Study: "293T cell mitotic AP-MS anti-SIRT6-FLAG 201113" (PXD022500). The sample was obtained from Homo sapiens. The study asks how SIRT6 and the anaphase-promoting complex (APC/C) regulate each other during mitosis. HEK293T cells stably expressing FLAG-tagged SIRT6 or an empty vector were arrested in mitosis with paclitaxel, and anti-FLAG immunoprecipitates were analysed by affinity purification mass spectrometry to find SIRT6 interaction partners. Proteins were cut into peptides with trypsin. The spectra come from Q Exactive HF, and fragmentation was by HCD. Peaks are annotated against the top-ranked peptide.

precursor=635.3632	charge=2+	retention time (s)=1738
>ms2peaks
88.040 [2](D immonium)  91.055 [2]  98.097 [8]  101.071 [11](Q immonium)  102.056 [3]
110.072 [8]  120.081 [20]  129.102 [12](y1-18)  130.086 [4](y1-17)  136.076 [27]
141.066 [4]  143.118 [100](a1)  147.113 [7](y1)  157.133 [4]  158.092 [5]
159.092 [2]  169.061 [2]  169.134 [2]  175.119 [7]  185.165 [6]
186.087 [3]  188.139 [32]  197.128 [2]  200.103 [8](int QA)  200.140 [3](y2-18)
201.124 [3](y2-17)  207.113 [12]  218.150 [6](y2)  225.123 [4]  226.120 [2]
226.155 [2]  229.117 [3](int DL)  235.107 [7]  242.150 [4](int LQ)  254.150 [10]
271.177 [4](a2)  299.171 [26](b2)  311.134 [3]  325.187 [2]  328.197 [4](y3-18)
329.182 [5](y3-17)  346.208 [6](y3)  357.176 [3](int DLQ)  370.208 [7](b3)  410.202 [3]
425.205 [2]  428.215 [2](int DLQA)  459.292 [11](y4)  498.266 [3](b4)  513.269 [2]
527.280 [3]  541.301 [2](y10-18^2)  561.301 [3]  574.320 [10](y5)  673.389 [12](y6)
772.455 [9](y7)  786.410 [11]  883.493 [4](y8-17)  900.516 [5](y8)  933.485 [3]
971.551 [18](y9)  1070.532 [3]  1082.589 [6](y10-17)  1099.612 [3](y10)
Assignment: [Carbamidomethyl]-LQAQVVDLQAK (90%)
Modified residues: carbamidomethylation on the N-terminus
Calculated mass: 1268.7089 Da
Bonds covered: 10 of 10
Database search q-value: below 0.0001
Taxon: Homo sapiens
Observed mass: 1268.712 Da
Residues whose order the peaks leave open: none